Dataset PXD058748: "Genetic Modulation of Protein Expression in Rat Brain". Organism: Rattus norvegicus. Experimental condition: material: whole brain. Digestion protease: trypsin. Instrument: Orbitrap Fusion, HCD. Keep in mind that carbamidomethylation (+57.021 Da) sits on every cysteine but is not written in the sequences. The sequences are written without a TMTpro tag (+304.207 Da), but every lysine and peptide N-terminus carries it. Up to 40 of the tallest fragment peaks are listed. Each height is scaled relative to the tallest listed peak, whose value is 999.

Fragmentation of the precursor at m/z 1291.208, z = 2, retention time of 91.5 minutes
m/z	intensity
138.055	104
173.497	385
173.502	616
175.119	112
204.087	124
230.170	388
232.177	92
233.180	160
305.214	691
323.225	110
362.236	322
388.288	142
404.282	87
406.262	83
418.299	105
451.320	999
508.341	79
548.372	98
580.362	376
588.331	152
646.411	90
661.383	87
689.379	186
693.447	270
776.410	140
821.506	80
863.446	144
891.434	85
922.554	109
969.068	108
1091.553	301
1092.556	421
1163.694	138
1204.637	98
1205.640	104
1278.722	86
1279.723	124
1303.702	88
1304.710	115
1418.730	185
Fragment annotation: 451.320 is y1 +K; 580.362 is y2 +E; 693.447 is y3 +L; 821.506 is y4 +Q; 922.554 is y5 +T; 1163.694 is y7 +IQ; 1278.722 is y8 +D; 362.236 is b1 +G; 588.331 is b3 +PE; 689.379 is b4 +T; 776.410 is b5 +S; 863.446 is b6 +S; 1091.553 is b8 +LD; 1204.637 is b9 +L; 1303.702 is b10 +V; 1418.730 is b11 +D; 661.383 is a4; 305.214 is whole tag; 1205.640 is b9 M+1; 1279.723 is y8 M+1; 1304.710 is b10 M+1
Proposed sequence: GPETSSLDLVDIQTQLEK
How sure: very high, 99%
Intensity explained: 59% | From protein: Peroxisomal biogenesis factor 5-like (Pex5l, A0ABK0LBC1)